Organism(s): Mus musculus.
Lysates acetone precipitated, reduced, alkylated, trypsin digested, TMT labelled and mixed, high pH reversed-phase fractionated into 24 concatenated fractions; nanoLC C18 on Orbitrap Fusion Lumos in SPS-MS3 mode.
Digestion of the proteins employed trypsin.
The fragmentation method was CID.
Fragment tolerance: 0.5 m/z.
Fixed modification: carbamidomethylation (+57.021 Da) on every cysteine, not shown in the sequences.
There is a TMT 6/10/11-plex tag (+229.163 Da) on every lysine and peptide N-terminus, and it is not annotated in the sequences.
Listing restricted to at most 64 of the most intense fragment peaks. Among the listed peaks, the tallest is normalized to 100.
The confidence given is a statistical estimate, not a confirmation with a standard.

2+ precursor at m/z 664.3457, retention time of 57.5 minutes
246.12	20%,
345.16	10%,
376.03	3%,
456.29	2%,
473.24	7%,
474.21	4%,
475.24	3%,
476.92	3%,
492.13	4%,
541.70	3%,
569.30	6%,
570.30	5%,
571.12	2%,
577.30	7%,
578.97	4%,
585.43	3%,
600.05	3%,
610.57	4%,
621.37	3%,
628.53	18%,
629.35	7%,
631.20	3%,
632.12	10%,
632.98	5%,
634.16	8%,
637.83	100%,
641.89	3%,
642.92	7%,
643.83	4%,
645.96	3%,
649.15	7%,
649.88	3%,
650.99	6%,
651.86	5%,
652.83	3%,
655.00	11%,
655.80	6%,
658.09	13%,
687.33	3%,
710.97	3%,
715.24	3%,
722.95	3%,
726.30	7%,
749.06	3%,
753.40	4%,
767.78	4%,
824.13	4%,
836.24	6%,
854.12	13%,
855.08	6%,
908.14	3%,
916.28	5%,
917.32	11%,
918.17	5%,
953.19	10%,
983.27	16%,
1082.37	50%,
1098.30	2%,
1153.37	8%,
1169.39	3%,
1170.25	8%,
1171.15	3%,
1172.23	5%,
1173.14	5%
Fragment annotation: 246.12 (y2) | 345.16 (b1) | 492.13 (b2) | 655.00 (precursor-H2O²⁺) | 726.30 (b4) | 854.12 (b5) | 855.08 (b5 13C) | 953.19 (b6) | 983.27 (y8) | 1082.37 (b7) | 1153.37 (b8)
Best hit: DFSFQVEAR
Certainty: confident, 99%
PTMs: only the fixed ones | Calculated mass: 1326.6771 Da | Error: -0.2 ppm | Intensity explained: 30% | Bond coverage: 7 of 8 | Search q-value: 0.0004 | Measured neutral mass: 1326.677 Da